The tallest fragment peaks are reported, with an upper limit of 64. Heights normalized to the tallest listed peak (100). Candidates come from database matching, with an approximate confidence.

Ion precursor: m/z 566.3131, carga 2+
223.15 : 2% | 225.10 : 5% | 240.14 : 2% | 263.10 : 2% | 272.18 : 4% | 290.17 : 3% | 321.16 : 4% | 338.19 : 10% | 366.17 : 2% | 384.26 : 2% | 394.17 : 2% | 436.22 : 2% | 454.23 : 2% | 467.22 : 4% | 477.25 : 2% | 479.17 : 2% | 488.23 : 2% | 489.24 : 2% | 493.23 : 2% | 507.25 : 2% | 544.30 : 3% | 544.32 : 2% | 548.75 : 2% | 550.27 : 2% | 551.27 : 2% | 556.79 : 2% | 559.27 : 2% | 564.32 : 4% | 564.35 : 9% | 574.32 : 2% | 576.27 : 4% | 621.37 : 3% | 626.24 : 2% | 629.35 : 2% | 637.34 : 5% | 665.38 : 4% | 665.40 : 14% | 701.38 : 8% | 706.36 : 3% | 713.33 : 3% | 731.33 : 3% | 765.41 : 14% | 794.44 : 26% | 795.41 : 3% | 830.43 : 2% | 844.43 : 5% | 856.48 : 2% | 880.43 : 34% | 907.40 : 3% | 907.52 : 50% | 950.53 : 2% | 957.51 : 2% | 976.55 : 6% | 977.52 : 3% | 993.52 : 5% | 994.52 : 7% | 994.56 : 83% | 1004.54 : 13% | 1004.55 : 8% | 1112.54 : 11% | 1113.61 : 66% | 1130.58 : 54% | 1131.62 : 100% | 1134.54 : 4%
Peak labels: 1131.62 is parent | 994.56 is y8 | 907.52 is y7 | 794.44 is y6 | 665.40 is y5 | 338.19 is b3 | 564.35 is y4 | 976.55 is y8-H2O | 844.43 is b7 | 225.10 is b2 | 467.22 is b4 | 977.52 is y8-NH3 | 713.33 is b6-H2O | 731.33 is b6 | 957.51 is b8 | 384.26 is y3-NH3 | 366.17 is b6++ | 550.27 is b5-H2O
Leading candidate: HSIETYLLR [0.99]
Calculated monoisotopic mass: 1130.6084 Da
Share of listed intensity explained: 51%
Backbone bonds with an ion: 8 of 8
Neutral mass: 1130.612 Da
Order not fixed by the main ion series: none

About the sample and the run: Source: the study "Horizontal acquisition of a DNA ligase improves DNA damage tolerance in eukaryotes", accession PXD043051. Derived from Adineta vaga. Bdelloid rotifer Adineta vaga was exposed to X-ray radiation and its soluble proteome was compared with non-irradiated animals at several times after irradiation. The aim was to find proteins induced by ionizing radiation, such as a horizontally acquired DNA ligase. Experimental condition: material: whole animal soluble protein extract. Digestion: trypsin. The instrument was timsTOF Pro.